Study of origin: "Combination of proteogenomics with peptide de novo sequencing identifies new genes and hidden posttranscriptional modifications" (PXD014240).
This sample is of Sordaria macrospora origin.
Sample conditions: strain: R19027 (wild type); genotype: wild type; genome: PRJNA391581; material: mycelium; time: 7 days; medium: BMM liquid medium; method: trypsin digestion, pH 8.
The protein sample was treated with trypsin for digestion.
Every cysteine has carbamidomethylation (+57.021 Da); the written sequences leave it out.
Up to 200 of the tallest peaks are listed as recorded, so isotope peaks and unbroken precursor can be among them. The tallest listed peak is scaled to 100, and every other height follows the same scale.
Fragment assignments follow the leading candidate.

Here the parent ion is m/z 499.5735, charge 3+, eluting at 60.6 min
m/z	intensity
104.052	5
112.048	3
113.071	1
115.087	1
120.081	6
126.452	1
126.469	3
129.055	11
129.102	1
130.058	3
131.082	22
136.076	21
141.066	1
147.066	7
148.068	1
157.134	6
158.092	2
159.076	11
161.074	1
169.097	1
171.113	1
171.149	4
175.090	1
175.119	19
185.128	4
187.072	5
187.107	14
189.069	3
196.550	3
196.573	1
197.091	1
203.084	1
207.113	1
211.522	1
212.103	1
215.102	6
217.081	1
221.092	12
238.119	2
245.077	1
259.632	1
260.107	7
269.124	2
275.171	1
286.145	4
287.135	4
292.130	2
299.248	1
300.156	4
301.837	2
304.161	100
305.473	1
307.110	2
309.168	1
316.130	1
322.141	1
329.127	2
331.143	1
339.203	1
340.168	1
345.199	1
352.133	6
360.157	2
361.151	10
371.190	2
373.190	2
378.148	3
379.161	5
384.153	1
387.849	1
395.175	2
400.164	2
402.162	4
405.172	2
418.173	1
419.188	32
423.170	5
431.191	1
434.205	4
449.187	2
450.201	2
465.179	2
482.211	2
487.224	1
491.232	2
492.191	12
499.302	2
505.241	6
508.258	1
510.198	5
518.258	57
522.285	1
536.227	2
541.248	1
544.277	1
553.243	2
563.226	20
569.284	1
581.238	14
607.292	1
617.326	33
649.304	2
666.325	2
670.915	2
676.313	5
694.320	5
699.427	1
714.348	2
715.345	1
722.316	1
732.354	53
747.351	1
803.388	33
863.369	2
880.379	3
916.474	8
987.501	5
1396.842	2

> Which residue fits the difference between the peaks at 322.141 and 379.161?
Gap 57.020: glycine (G), residue mass 57.021.

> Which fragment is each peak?
104.052	immonium M
131.082	a2+
136.076	immonium Y
141.066	b2-H2O+
157.134	AL-CO internal
158.092	y1-NH3+
159.076	b2+
161.074	GM-CO internal
175.090	MA-CO internal
175.119	y1+
185.128	AL internal
187.072	AD internal
187.107	DV-CO internal
189.069	GM internal
203.084	MA internal
215.102	DV internal
217.081	DE-CO internal
221.092	YG internal
245.077	DE internal
259.632	y4++
260.107	GMA internal
287.135	y2-NH3+
292.130	AYG internal
300.156	LAD internal
304.161	y2+
309.168	y5++
322.141	b3+
352.133	YGM internal
361.151	b4-H2O+
371.190	ALAD internal
373.190	GMAL internal
379.161	b4+
402.162	y3-NH3+
419.188	y3+
423.170	AYGM internal
492.191	b5-H2O+
510.198	b5+
518.258	y4+
553.243	a6+
563.226	b6-H2O+
581.238	b6+
617.326	y5+
666.325	a7+
676.313	b7-H2O+
694.320	b7+
714.348	y6-H2O+
715.345	y6-H2O+ 13C
732.354	y6+
747.351	b8-H2O+
803.388	y7+
880.379	b9+
916.474	y8+
987.501	y9+

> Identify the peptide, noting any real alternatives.
SAYGMALADVVDER
Estimated confidence: 0.99